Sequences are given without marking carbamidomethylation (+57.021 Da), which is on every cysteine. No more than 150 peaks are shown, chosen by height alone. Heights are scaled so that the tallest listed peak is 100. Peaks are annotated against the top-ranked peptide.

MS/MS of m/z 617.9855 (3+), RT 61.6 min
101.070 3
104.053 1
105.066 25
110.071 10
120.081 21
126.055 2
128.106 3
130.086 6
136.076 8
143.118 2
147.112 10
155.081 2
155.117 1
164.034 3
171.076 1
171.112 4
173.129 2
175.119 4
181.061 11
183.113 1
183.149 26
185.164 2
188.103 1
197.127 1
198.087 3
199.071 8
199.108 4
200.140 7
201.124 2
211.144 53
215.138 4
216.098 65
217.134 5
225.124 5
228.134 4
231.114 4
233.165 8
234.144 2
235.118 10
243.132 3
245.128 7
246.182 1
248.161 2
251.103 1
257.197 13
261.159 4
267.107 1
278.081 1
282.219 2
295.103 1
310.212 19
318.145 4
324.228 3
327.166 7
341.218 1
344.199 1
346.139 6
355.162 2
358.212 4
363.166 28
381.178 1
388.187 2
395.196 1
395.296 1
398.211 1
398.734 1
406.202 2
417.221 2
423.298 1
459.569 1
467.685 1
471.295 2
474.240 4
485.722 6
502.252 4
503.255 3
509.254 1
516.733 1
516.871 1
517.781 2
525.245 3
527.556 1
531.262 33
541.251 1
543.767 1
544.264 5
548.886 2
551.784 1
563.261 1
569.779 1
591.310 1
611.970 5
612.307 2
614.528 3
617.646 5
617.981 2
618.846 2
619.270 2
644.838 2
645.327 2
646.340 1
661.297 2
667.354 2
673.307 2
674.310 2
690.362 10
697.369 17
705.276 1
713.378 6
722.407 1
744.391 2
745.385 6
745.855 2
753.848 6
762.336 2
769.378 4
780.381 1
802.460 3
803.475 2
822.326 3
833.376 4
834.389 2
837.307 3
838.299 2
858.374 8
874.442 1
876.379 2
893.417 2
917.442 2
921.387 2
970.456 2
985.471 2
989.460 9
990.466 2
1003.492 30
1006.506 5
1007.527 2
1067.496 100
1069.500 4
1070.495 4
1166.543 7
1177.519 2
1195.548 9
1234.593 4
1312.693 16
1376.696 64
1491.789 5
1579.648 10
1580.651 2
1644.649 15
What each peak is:
y1	147.112
y2	248.161
y3	395.196
y5	661.297
y6	762.336
y7	833.376
y8	970.456
y8++	485.722
y9	1067.496
y10	1166.543
y12	1376.696
y13++	745.385
b2	216.098
b3	363.166
y1-NH3	130.086
y7-CH4SO	769.378
y9-CH4SO	1003.492
y9-H2O++	525.245
y12-CH4SO	1312.693
y15-NH3++	874.442
b2-H2O	198.087
b2-NH3	199.071
b3-NH3	346.139
a2	188.103
p-H2O+++	611.970
p+++	617.981
internal LP-CO	183.149
internal VP	197.127
internal LP	211.144
internal FL-CO	233.165
internal PH	235.118
internal FL	261.159
internal HE	267.107
internal PLV	310.212
internal LPL	324.228
internal FLP	358.212
internal LPLV	423.298
internal FLPL	471.295
internal PHATH	544.264
internal PHATHE	673.307
imm(Q)	101.070
imm(M)	104.053
imm(H)	110.071
imm(F)	120.081
p-H2O+++ iso1	612.307
internal PHATHE iso1	674.310
Best candidate: SQFLPLVPHATHEM[Oxidation]TK
Est. probability: 99%
Chemical formula: C83H130N22O24S; Calculated mass: 1850.9349 Da; Explained intensity: 59%; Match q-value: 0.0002; Protein: Cilia- and flagella-associated protein 43 (Dmel\CG17687, Q9VU57); Position in protein: 1199-1214; Species: Drosophila melanogaster; Measured neutral mass: 1850.935 Da; Order taken from the database: S1-Q2, P5-L6, H12-E13

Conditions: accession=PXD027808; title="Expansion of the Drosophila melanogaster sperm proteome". Material from Drosophila melanogaster was analysed. The sample: strain: w1118; material: sperm from seminal vesicles; time: 7 days old; medium: cornmeal medium. Proteolysis: trypsin. Run on Q Exactive.